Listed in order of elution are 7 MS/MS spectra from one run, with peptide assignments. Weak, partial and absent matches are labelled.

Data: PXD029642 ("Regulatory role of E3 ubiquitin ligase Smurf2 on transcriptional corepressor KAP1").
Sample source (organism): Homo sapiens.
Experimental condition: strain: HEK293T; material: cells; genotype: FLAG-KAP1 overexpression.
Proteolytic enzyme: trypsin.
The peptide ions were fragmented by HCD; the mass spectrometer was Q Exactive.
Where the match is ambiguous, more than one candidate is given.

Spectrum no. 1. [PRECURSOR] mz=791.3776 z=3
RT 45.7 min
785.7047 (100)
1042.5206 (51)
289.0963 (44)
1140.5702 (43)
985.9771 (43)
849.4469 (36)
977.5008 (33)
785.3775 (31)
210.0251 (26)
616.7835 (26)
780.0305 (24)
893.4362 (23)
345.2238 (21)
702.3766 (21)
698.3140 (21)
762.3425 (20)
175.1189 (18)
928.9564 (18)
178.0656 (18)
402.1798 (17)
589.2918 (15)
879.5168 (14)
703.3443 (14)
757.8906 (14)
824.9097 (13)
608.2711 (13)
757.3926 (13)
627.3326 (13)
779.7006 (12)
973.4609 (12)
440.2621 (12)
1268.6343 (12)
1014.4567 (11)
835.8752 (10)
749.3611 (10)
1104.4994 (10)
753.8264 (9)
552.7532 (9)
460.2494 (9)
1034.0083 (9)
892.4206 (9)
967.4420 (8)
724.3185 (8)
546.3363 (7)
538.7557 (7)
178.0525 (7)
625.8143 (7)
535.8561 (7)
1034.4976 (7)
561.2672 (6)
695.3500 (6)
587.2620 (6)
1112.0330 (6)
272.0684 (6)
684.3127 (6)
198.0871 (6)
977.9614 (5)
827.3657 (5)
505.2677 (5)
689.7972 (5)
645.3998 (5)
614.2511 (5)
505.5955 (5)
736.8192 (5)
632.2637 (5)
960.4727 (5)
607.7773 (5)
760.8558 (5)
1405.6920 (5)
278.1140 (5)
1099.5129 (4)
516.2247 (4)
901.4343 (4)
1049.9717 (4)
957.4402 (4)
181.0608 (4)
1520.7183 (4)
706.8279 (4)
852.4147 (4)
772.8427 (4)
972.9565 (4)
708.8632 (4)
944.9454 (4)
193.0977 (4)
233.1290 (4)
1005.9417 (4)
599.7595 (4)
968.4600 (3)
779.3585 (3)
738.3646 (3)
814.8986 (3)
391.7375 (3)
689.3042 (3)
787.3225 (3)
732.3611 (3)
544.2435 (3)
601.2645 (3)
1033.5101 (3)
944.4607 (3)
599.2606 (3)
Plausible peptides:
1. C(+57.02)QLNAHKDHQYQFLEDAVR, probability 99%
Peak annotations: 175.1189 = y1; 272.0684 = b2-17; 289.0963 = b2; 345.2238 = y3; 402.1798 = b3; 460.2494 = y4; 516.2247 = b4; 544.2435 = b9-17^2+; 552.7532 = b9^2+; 587.2620 = b5; 589.2918 = y5; 607.7773 = b10-18^2+; 608.2711 = b10-17^2+; 616.7835 = b10^2+; 625.8143 = y10-18^2+; 689.3042 = b11-18^2+; 689.7972 = b11-17^2+; 695.3500 = y17^3+; 698.3140 = b11^2+; 702.3766 = y6; 703.3443 = y11^2+; 724.3185 = b6; 753.8264 = b12-17^2+; 760.8558 = y12^2+; 762.3425 = b12^2+; 785.3775 = p-18^3+; 785.7047 = p-17^3+; 824.9097 = y13^2+; 827.3657 = b13-17^2+; 835.8752 = b13^2+; 849.4469 = y7; 852.4147 = b7; 892.4206 = b14^2+; 893.4362 = y14^2+; 928.9564 = y15^2+; 960.4727 = y8-17; 967.4420 = b8; 977.5008 = y8; 985.9771 = y16^2+; 1005.9417 = b16-17^2+; 1014.4567 = b16^2+; 1033.5101 = y17-18^2+; 1034.0083 = y17-17^2+; 1042.5206 = y17^2+; 1049.9717 = b17^2+; 1099.5129 = b18^2+; 1104.4994 = b9; 1140.5702 = y9; 1268.6343 = y10; 1405.6920 = y11; 1520.7183 = y12

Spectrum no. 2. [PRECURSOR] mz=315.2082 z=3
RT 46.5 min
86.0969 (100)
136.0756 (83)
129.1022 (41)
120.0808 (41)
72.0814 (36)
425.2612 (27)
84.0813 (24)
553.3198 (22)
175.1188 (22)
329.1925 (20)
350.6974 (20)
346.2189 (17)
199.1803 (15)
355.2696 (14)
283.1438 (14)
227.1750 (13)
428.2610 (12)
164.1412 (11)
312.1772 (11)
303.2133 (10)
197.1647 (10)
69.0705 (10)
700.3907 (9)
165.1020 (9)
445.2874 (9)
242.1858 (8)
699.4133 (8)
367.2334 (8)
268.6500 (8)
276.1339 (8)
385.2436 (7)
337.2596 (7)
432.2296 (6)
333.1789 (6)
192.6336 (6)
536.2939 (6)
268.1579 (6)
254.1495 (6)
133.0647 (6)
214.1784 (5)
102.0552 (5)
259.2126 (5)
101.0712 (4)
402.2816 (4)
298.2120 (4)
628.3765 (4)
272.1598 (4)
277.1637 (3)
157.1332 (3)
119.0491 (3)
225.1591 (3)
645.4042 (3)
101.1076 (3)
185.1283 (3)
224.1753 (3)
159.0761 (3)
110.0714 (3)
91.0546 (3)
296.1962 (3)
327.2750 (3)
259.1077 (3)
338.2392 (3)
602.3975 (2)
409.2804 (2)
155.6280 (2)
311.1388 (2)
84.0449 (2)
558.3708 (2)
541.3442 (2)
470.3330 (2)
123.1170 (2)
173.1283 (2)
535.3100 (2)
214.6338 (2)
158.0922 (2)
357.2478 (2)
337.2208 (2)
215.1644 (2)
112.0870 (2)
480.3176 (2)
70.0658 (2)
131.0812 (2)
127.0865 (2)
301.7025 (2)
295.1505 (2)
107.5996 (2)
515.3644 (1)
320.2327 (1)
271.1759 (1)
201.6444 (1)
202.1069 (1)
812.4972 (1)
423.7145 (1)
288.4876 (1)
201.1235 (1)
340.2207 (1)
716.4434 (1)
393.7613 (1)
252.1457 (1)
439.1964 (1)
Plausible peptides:
1. LLAFLLPR as its M+1 isotope, probability 40%
Peak annotations: 70.0658 = imm(P); 86.0969 = imm(L/I); 112.0870 = imm(R-17); 120.0808 = imm(F); 158.0922 = y1-17; 175.1188 = y1; 199.1803 = a2; 227.1750 = b2; 298.2120 = b3; 628.3765 = y5-17; 645.4042 = y5; 699.4133 = y6-17; 716.4434 = y6; 812.4972 = y7-17

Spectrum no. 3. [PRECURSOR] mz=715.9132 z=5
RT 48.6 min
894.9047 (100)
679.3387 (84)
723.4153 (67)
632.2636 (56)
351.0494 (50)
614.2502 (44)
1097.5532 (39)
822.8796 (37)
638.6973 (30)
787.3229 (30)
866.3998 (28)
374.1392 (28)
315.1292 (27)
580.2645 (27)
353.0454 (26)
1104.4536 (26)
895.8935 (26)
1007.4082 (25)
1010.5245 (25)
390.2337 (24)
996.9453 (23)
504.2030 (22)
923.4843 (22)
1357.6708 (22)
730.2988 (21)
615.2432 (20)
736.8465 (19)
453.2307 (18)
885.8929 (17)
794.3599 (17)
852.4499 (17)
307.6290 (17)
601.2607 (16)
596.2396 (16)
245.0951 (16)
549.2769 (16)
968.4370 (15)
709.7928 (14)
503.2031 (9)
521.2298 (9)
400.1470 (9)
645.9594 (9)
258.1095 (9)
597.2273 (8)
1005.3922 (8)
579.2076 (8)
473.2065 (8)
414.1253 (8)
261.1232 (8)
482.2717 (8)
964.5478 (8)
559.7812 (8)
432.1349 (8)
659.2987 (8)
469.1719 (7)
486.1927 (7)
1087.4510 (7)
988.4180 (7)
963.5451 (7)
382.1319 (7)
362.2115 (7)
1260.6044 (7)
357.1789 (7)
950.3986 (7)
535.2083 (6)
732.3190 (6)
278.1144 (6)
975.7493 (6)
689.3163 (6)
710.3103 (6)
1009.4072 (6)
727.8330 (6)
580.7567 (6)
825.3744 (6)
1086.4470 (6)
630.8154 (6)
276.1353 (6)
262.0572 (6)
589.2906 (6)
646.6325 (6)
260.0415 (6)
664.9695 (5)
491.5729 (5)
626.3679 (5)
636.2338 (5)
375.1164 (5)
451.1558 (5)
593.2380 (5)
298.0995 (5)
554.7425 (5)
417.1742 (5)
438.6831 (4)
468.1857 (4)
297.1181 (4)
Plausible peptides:
1. QGSGSSQPM(+15.99)EVQEGYGFGSGDDPYSSAEPHVSGVK as its M+2 isotope, probability 95%
Peak annotations: 245.0951 = internal-PM(+15.99); 258.1095 = internal-QE; 261.1232 = internal-PY; 278.1144 = internal-GYG; 297.1181 = internal-QEG-18; 315.1292 = internal-QEG; 357.1789 = internal-EVQ; 362.2115 = y7^2+; 374.1392 = internal-PM(+15.99)E; 375.1164 = internal-SGDD; 390.2337 = y4; 400.1470 = b5-17; 417.1742 = b5; 453.2307 = y13^3+; 473.2065 = internal-PM(+15.99)EV; 486.1927 = b6-18; 491.5729 = y14^3+; 504.2030 = b6; 549.2769 = y11^2+; 601.2607 = internal-PM(+15.99)EVQ; 614.2502 = b7-18; 615.2432 = b7-17; 626.3679 = y6; 630.8154 = y12^2+; 632.2636 = b7; 645.9594 = y19^3+; 664.9695 = y20^3+; 679.3387 = y13^2+; 723.4153 = y7; 736.8465 = y14^2+; 794.3599 = y15^2+; 822.8796 = y16^2+; 852.4499 = y8; 866.3998 = y17^2+; 885.8929 = y18-18^2+; 894.9047 = y18^2+; 923.4843 = y9; 968.4370 = y19^2+; 988.4180 = y20-17^2+; 996.9453 = y20^2+; 1005.3922 = b10; 1010.5245 = y10; 1086.4470 = b11-18; 1087.4510 = b11-17; 1097.5532 = y11; 1104.4536 = b11; 1260.6044 = y12; 1357.6708 = y13

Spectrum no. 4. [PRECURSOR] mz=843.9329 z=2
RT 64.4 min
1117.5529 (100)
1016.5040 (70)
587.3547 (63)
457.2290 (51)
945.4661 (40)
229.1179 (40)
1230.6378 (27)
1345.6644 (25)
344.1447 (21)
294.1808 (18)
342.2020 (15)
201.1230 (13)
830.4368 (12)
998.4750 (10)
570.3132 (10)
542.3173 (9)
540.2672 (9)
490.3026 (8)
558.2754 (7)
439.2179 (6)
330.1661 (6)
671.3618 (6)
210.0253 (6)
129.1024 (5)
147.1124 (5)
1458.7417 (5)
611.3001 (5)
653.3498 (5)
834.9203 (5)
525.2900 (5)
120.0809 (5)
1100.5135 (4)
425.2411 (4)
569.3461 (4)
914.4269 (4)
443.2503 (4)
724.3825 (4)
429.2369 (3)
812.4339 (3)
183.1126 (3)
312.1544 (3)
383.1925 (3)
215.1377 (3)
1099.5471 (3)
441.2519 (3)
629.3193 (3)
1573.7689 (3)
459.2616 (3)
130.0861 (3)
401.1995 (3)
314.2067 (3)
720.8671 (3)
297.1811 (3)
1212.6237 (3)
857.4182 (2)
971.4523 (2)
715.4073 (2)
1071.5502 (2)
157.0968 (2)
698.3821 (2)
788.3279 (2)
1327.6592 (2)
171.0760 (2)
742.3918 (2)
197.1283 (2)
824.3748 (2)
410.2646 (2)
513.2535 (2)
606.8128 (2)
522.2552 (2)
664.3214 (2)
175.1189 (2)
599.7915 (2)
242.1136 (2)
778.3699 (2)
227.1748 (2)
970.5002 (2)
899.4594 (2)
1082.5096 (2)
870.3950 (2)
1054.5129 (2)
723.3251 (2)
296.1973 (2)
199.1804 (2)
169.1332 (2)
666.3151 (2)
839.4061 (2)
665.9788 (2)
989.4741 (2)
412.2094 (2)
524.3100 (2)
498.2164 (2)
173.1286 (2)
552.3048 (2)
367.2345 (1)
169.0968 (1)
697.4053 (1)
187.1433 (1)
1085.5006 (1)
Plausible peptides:
1. LDLDLTADS(+27.99)QPPVFK, probability 90%
Peak annotations: 120.0809 = imm(F); 129.1024 = y1-18; 130.0861 = y1-17; 147.1124 = y1; 169.1332 = internal-PV-28; 187.1433 = internal-LT-28; 197.1283 = internal-PV; 201.1230 = a2; 215.1377 = internal-LT; 229.1179 = b2; 294.1808 = y2; 312.1544 = internal-DLT-18; 314.2067 = a3; 330.1661 = internal-DLT; 342.2020 = b3; 344.1447 = internal-DLD; 401.1995 = internal-DLTA; 429.2369 = a4; 439.2179 = b4-18; 441.2519 = internal-PPVF; 443.2503 = internal-LDLT; 457.2290 = b4; 490.3026 = y4; 542.3173 = a5; 552.3048 = b5-18; 570.3132 = b5; 587.3547 = y5; 606.8128 = y11-18^2+; 653.3498 = b6-18; 671.3618 = b6; 698.3821 = y6-17; 715.4073 = y6; 720.8671 = y13-18^2+; 724.3825 = b7-18; 742.3918 = b7; 812.4339 = y7-18; 830.4368 = y7; 834.9203 = p-18^2+; 839.4061 = b8-18; 857.4182 = b8; 945.4661 = y8; 1016.5040 = y9; 1082.5096 = b10-18; 1099.5471 = y10-18; 1100.5135 = b10; 1117.5529 = y10; 1212.6237 = y11-18; 1230.6378 = y11; 1327.6592 = y12-18; 1345.6644 = y12; 1458.7417 = y13; 1573.7689 = y14

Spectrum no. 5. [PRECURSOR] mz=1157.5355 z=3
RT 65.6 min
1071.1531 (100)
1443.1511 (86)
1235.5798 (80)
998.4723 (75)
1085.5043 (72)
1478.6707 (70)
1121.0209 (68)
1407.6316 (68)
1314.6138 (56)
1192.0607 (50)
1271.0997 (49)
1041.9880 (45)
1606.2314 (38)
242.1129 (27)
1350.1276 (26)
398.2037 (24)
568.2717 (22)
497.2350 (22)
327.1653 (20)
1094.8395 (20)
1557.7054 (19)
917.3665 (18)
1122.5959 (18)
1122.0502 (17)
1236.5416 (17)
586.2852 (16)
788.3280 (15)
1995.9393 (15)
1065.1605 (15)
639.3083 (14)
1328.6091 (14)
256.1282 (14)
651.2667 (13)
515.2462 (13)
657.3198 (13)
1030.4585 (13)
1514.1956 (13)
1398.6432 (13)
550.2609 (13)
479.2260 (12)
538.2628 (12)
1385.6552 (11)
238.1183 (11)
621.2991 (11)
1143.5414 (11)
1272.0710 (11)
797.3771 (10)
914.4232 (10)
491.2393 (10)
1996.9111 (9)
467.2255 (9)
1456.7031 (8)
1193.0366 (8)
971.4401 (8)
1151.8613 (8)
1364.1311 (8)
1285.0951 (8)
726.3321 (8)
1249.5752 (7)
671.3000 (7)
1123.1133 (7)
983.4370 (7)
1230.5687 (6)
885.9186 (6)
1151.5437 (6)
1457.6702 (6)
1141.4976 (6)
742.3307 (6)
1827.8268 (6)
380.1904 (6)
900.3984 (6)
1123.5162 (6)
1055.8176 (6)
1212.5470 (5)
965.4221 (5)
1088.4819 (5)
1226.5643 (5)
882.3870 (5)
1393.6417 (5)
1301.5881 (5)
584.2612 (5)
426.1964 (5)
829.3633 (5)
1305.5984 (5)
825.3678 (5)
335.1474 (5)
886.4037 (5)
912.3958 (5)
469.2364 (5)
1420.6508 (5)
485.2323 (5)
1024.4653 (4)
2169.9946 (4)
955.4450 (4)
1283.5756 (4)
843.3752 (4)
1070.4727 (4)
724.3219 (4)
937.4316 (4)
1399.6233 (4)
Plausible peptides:
1. STAPSAAAS(+27.99)ASASAAASSPAGGGAEALELLEHC(+57.02)GVC(+57.02)R, probability 55%
2. STAPSAAASAS(+27.99)ASAAASSPAGGGAEALELLEHC(+57.02)GVC(+57.02)R, probability 25%
3. STAPSAAASASAS(+27.99)AAASSPAGGGAEALELLEHC(+57.02)GVC(+57.02)R, probability 5%
Positional isomers that this scan does not fully resolve.
Peak annotations (first sequence): 238.1183 = internal-APS-18; 242.1129 = b3-18; 256.1282 = internal-APS; 327.1653 = internal-APSA; 335.1474 = y2; 380.1904 = internal-LEH; 398.2037 = internal-PSAAA; 426.1964 = b5-18; 491.2393 = y4; 497.2350 = b6-18; 515.2462 = b6; 568.2717 = b7-18; 586.2852 = b7; 639.3083 = b8-18; 651.2667 = y5; 657.3198 = b8; 788.3280 = y6; 825.3678 = b10-18; 843.3752 = b10; 885.9186 = y16^2+; 912.3958 = b11-18; 914.4232 = y17^2+; 917.3665 = y7; 983.4370 = b12-18; 998.4723 = y19^2+; 1030.4585 = y8; 1041.9880 = y20^2+; 1070.4727 = b13-18; 1085.5043 = y21^2+; 1088.4819 = b13; 1094.8395 = y35^3+; 1121.0209 = y22^2+; 1141.4976 = b14-18; 1143.5414 = y9; 1151.5437 = p-18^3+; 1151.8613 = p-17^3+; 1192.0607 = y24^2+; 1212.5470 = b15-18; 1226.5643 = y25-18^2+; 1230.5687 = b15; 1235.5798 = y25^2+; 1271.0997 = y26^2+; 1283.5756 = b16-18; 1301.5881 = b16; 1305.5984 = y27-18^2+; 1314.6138 = y27^2+; 1350.1276 = y28^2+; 1385.6552 = y11; 1398.6432 = y29-18^2+; 1407.6316 = y29^2+; 1443.1511 = y30^2+; 1456.7031 = y12; 1457.6702 = b18-18; 1478.6707 = y31^2+; 1514.1956 = y32^2+; 1557.7054 = y33^2+; 1606.2314 = y34^2+; 1827.8268 = y17; 1995.9393 = y19; 1996.9111 = b25-18; 2169.9946 = y21

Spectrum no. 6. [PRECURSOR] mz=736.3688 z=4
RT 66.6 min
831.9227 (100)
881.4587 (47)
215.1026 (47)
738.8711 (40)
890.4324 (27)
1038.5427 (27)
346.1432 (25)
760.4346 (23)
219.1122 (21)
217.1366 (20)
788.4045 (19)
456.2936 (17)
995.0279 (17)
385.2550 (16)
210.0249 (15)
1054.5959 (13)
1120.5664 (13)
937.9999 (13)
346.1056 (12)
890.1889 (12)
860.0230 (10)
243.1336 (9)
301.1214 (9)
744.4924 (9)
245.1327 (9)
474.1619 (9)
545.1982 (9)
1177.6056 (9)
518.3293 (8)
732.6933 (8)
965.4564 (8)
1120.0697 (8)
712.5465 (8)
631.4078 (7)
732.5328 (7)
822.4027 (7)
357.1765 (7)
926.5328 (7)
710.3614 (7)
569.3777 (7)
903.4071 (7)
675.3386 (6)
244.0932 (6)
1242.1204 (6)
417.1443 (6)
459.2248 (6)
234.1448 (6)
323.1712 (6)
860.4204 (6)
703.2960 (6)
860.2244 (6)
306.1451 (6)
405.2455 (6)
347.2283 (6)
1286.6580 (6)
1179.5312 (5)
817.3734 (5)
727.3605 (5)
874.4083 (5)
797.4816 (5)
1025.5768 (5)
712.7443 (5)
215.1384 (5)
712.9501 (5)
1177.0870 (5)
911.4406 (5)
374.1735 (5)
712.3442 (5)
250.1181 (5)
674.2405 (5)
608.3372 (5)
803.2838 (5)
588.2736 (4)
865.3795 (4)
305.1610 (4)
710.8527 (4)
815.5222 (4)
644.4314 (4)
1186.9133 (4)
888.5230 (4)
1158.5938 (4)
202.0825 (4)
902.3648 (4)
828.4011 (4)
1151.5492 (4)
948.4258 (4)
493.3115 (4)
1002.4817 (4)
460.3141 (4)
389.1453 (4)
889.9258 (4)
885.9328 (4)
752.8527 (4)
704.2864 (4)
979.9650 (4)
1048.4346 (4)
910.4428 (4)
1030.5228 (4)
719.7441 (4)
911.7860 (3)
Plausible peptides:
1. DVMLENYSNLVSVGYC(+57.02)AHKPEVIFR as its M+2 isotope, probability 99%
Peak annotations: 202.0825 = internal-SN; 215.1026 = b2; 215.1384 = internal-LE-28; 217.1366 = internal-ML-28; 243.1336 = internal-LE; 244.0932 = internal-EN; 245.1327 = internal-ML; 305.1610 = y2-17; 346.1432 = b3; 357.1765 = internal-LEN; 374.1735 = internal-MLE; 459.2248 = b4; 588.2736 = b5; 710.3614 = y11^2+; 738.8711 = y12^2+; 760.4346 = y6; 788.4045 = y13^2+; 831.9227 = y14^2+; 865.3795 = b7; 881.4587 = y15^2+; 888.5230 = y7; 937.9999 = y16^2+; 995.0279 = y17^2+; 1025.5768 = y8; 1038.5427 = y18^2+; 1048.4346 = b9-18; 1120.0697 = y19^2+; 1120.5664 = y19^2+ iso1; 1177.0870 = y20^2+; 1179.5312 = b10

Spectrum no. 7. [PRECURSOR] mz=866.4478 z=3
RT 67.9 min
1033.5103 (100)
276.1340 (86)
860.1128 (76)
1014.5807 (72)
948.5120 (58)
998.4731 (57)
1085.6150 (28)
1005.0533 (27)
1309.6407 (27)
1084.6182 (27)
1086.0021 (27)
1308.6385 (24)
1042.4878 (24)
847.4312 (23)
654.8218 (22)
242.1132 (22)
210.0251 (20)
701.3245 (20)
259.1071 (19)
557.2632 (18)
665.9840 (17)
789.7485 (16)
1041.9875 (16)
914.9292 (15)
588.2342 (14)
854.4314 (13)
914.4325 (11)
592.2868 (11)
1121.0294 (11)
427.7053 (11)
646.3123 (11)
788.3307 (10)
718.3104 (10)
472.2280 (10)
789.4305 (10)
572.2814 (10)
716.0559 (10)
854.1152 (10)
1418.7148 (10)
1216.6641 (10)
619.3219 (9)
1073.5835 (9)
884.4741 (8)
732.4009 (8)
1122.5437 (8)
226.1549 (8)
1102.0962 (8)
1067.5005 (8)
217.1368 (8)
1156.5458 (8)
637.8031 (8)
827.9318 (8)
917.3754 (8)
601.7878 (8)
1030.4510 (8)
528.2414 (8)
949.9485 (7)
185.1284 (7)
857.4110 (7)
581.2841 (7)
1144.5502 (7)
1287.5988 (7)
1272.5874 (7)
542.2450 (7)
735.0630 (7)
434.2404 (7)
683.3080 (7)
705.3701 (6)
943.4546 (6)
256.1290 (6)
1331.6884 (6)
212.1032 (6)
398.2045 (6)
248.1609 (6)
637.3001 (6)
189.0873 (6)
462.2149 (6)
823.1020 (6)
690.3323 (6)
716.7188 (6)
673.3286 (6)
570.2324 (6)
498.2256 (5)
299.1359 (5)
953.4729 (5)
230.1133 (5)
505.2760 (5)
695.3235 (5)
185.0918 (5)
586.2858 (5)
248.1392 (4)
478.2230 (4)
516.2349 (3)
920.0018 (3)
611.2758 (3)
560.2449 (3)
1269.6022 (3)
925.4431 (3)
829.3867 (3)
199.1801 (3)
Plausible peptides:
1. ETYGHLGALGC(+57.02)AGPKPALISWLER as its M+1 isotope, probability 90%
Peak annotations: 560.2449 = a5; 570.2324 = b5-18; 588.2342 = b5; 673.3286 = y5-17; 683.3080 = b6-18; 701.3245 = b6; 735.0630 = y21^3+; 823.1020 = y23^3+; 827.9318 = y15^2+; 829.3867 = b8; 860.1128 = p-18^3+; 884.4741 = y16^2+; 920.0018 = y17^2+; 948.5120 = y18^2+; 1005.0533 = y19^2+; 1073.5835 = y20^2+; 1084.6182 = y9; 1085.6150 = y9 iso1; 1102.0962 = y21^2+